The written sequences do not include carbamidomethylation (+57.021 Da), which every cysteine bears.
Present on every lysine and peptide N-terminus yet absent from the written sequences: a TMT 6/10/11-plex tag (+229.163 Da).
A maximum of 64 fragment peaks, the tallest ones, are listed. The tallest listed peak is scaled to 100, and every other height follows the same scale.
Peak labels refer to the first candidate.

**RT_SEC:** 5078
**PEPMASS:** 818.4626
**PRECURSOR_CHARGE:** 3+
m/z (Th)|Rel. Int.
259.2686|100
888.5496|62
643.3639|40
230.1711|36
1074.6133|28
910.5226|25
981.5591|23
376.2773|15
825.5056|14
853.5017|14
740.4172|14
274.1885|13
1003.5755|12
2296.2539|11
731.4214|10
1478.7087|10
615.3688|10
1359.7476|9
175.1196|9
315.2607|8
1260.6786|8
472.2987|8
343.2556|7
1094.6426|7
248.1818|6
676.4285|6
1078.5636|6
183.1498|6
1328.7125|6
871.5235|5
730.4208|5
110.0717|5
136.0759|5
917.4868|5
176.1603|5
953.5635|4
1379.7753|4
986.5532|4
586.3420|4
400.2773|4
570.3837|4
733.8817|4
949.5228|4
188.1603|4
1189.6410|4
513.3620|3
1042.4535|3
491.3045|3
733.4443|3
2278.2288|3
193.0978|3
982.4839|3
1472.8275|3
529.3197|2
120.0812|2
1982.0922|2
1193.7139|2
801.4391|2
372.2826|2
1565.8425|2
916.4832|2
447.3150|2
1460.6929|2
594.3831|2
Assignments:
ion	m/z
y1	175.1196
tag ion	230.1711
y2	274.1885
a1	315.2607
b1	343.2556
b2	472.2987
b3	529.3197
b4	586.3420
a5	615.3688
b5	643.3639
b6	740.4172
a7	825.5056
b7	853.5017
y6-NH3	871.5235
y6	888.5496
b8	910.5226
a9	953.5635
b9	981.5591
y7-NH3	986.5532
y7	1003.5755
y8	1074.6133
b10	1094.6426
y9	1189.6410
b11	1193.7139
y10	1260.6786
y11	1359.7476
b13	1379.7753
y12	1472.8275
b15	1565.8425
y19	1982.0922
Likeliest peptide: IEGGGPIGAIVADAN(deam)AKGEVR
Assignment confidence: 0.99
Modifications: deamidation on N15
Precursor mass error: -1.3 ppm
Explained intensity: 60%
Bond coverage: 17 of 20
Protein: 33 kDa chaperonin (hslO, P37565)
Location: 66-86
Species: Bacillus subtilis
Order not fixed by the main ion series: A16-E19

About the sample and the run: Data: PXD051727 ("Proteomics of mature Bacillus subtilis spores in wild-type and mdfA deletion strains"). Derived from Bacillus subtilis PY79. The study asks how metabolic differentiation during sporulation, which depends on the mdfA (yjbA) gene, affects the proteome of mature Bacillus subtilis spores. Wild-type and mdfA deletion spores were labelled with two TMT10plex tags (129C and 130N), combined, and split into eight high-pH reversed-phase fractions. Sample details: strain: PY79; material: mature spores; extract: high pH reversed-phase peptide fraction; fraction: 3. Digestion of the proteins employed trypsin. Data acquired on Orbitrap Fusion.